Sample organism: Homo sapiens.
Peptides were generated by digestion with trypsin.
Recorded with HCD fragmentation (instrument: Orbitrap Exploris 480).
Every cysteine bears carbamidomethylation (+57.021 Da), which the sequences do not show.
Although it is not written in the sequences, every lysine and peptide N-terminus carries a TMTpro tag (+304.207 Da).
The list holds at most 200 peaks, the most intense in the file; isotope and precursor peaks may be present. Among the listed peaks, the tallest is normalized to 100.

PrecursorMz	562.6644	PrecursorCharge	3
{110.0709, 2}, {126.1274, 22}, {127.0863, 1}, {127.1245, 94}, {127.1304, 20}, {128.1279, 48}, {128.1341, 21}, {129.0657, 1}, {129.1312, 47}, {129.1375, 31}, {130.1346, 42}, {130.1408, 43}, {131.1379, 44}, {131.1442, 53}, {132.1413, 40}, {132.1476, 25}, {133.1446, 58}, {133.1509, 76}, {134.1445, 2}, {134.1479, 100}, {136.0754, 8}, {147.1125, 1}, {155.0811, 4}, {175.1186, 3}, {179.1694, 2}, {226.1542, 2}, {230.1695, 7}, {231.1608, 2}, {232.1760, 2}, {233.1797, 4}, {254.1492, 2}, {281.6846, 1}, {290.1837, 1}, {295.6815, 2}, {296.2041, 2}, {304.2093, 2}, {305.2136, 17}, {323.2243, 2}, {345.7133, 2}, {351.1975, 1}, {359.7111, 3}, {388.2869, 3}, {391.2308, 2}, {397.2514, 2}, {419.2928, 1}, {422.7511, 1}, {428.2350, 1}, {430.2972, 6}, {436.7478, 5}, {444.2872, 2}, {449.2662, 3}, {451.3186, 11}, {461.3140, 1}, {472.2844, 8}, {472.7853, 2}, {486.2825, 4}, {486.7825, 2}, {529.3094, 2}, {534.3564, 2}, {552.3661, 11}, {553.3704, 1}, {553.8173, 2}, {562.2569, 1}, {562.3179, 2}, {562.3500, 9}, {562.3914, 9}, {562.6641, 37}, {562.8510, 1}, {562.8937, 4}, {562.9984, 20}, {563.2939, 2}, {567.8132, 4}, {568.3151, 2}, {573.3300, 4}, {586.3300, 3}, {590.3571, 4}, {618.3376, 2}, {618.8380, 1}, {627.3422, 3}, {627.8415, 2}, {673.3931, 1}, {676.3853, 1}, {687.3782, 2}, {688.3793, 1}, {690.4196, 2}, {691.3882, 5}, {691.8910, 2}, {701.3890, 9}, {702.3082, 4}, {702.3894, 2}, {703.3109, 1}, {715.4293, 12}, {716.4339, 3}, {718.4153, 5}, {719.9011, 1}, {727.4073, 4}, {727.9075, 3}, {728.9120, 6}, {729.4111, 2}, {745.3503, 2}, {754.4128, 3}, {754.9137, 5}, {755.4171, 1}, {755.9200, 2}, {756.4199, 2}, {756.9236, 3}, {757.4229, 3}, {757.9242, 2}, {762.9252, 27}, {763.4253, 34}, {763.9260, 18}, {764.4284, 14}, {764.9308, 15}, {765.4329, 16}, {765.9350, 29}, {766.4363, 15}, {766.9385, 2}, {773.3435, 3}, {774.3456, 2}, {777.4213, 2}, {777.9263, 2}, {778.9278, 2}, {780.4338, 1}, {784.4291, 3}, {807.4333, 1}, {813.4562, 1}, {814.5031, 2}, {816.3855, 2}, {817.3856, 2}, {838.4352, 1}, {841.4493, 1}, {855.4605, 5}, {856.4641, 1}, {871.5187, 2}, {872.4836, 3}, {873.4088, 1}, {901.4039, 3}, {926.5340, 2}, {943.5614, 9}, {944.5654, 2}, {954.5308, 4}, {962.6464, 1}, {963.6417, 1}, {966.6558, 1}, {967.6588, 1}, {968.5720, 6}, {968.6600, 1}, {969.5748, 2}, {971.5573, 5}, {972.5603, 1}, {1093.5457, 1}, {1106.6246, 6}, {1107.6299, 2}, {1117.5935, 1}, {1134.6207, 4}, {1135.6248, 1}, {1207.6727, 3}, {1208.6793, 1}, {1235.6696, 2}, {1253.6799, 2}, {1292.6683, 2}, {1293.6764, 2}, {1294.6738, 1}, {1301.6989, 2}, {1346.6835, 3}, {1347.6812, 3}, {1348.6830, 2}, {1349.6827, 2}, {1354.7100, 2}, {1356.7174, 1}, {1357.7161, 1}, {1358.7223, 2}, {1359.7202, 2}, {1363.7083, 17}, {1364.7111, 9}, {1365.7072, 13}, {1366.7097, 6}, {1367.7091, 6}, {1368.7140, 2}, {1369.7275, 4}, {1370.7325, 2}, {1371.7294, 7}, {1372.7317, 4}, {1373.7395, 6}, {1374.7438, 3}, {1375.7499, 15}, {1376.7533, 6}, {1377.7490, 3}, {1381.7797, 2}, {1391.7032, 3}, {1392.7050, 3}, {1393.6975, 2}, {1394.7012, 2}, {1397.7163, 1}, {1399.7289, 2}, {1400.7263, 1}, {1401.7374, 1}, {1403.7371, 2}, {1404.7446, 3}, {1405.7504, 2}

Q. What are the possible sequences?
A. REQPGVYTK
How sure: 0.99
Alternative assignments: none in contention

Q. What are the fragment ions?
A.
ion	m/z
reporter ion	126.1274
reporter ion	127.1245
reporter ion	127.1304
reporter ion	128.1279
reporter ion	128.1341
reporter ion	129.1312
reporter ion	129.1375
reporter ion	130.1346
reporter ion	130.1408
reporter ion	131.1379
reporter ion	131.1442
reporter ion	132.1413
reporter ion	132.1476
reporter ion	133.1446
reporter ion	133.1509
reporter ion	134.1445
reporter ion	134.1479
immonium Y	136.0754
b1++	231.1608
int(PGV)	254.1492
b2++	295.6815
tag ion	305.2136
b3-NH3++	351.1975
b3++	359.7111
b5-NH3++	428.2350
b5++	436.7478
y1	451.3186
b1	461.3140
b6++	486.2825
b6++ isotope	486.7825
y2-H2O	534.3564
y2	552.3661
y2 isotope	553.3704
precursor+++	562.6641
precursor+++ isotope	562.9984
b7++	567.8132
b7++ isotope	568.3151
b2-NH3	573.3300
b2	590.3571
b8++	618.3376
b8++ isotope	618.8380
a3	690.4196
b3-NH3	701.3890
b3-NH3 isotope	702.3894
y3	715.4293
y3 isotope	716.4339
b3	718.4153
y4	814.5031
b5-NH3	855.4605
b5-NH3 isotope	856.4641
y5	871.5187
b5	872.4836
a6	943.5614
a6 isotope	944.5654
b6-NH3	954.5308
y6	968.5720
y6 isotope	969.5748
b6	971.5573
b6 isotope	972.5603
a7	1106.6246
a7 isotope	1107.6299
b7-NH3	1117.5935
b7	1134.6207
b7 isotope	1135.6248
a8	1207.6727
a8 isotope	1208.6793
b8	1235.6696